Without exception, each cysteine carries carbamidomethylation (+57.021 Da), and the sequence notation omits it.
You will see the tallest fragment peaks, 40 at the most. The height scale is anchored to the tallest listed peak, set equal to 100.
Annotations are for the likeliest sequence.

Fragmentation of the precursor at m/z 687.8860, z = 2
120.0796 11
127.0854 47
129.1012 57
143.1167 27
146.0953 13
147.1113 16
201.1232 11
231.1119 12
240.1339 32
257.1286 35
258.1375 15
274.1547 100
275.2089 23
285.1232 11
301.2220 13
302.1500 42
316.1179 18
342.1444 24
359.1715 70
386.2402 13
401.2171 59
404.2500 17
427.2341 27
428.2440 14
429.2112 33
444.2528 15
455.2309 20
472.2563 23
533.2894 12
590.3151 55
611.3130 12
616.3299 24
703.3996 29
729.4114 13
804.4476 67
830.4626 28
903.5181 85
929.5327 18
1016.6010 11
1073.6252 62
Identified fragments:
F immonium	120.0796
a1	127.0854
y1-H2O	129.1012
y1	147.1113
VT internal	201.1232
a2	274.1547
y2	275.2089
b2-NH3	285.1232
b2	302.1500
b3-NH3	342.1444
b3	359.1715
y3-H2O	386.2402
y3	404.2500
b4-NH3	455.2309
b4	472.2563
y4	533.2894
y5	590.3151
y6	703.3996
y7	804.4476
y8	903.5181
y9	1016.6010
y10	1073.6252
ID: [+26.0157]-QFGIVTIGEEKK
Probability: 0.80

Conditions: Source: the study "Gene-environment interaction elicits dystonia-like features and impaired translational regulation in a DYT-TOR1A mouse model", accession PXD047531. Sample species: Mus musculus. Recorded for this sample: material: cerebral cortex; treatment: naive (no nerve injury); fraction: 5. The digest was prepared with trypsin. Peptides were fragmented with HCD and the spectra were recorded on Orbitrap Fusion.